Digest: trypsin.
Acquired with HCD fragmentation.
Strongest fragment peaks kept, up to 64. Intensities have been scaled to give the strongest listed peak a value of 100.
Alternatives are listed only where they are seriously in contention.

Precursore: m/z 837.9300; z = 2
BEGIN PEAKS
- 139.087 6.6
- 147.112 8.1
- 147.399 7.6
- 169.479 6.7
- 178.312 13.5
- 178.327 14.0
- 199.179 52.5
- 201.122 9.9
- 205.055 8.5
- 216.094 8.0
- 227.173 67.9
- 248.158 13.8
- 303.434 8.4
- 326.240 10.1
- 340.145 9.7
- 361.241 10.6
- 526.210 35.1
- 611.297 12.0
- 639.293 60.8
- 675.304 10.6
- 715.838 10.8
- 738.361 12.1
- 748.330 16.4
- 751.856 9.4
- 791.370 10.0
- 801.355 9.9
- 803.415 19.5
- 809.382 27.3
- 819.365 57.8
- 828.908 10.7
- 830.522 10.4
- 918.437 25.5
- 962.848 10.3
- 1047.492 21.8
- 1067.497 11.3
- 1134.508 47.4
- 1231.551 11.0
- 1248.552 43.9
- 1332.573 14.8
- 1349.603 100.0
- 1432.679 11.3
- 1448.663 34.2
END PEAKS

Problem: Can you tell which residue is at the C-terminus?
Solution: Lysine, symbol K.

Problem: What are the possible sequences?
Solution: LLVTNSEDANQELTK - 0.99

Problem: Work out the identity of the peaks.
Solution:
147.112: y1 +K
248.158: y2 +T
361.241: y3 +L
803.415: y7
918.437: y8 +D
1047.492: y9 +E
1134.508: y10 +S
1248.552: y11 +N
1349.603: y12 +T
675.304: y12^2
1448.663: y13 +V
227.173: b2 +LL
326.240: b3 +V
1332.573: y12-NH3
715.838: y13-H2O^2
199.179: a2
828.908: precursor-H2O^2
201.122: int(VT)
216.094: int(TN)

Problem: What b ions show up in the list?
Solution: b2 and b3.

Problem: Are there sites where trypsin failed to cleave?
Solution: Zero.